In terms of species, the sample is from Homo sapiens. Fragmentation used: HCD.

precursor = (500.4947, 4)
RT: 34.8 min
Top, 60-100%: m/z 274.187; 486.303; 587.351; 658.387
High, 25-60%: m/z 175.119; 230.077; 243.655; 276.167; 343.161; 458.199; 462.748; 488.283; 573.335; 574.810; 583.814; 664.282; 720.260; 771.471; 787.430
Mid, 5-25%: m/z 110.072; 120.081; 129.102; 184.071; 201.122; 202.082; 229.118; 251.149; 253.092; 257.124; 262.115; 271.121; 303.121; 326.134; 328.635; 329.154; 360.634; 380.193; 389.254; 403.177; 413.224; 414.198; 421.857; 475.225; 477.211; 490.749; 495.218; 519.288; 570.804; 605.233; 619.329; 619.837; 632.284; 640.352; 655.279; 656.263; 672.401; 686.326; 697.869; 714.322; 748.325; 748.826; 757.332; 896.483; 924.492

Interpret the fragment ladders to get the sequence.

Taking the precursor at m/z 500.4947 with its charge of 4+, we get a neutral mass of 1997.950 Da.

We read the y series from the C-terminus, starting from water plus a proton (19.018):
y1 175.119: +156.101 = R
y2 276.167: +101.048 = T
y3 389.254: +113.087 = L/I
y4 486.303: +97.049 = P
y5 573.335: +87.032 = S
y6 672.401: +99.066 = V
y7 787.430: +115.029 = D
y8 924.492: +137.062 = H
Delta mass, final y ion to intact peptide (MH+): 1074.46 = a gap, not read here

Take a proton (1.007) as the start and read the b series from the N-terminus:
b 329.154: +328.147 = a gap, not read here
b 458.199: +129.045 = E
b 605.233: +147.034 = M(+15.99)
b 720.260: +115.027 = D

b 720.260 plus y 924.492 differs from the neutral mass plus two protons by 355.21 = a gap, not read here

What the steps support is <gap 328.147>EM(ox)D<gap 355.21>HDVSPLTR; they leave the rest open. Mass does not tell L from I, so L stands for either.

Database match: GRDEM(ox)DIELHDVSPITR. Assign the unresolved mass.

- GRD: calculated 328.150, observed 328.147
- IEL: calculated 355.211, observed 355.21
The whole peptide comes to 1997.948 Da, against 1997.950 measured.

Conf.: 0.99
Annotated peaks: 486.303 y4, 720.260 b6, 787.430 y7, 462.748 y8^2+, 664.282 b11^2+, 583.814 y10^2+, 243.655 y4^2+, 573.335 y5, 175.119 y1, 574.810 y10-H2O^2+, 458.199 b4, 276.167 y2, 697.869 y12^2+, 672.401 y6, 110.072 Imm-H, 389.254 y3, 519.288 y9^2+, 201.122 int DI-CO, 656.263 b6-CH4SO, 360.634 b6^2+, 303.121 b5^2+, 605.233 b5, 924.492 y8, 253.092 int HD, 495.218 int ELHD, 748.826 b13-NH3^2+, 748.325 b13-H2O^2+, 329.154 b3, 380.193 int ELH, 757.332 b13^2+, 640.352 y11^2+, 655.279 b11-H2O^2+, 251.149 int LH, 229.118 int DI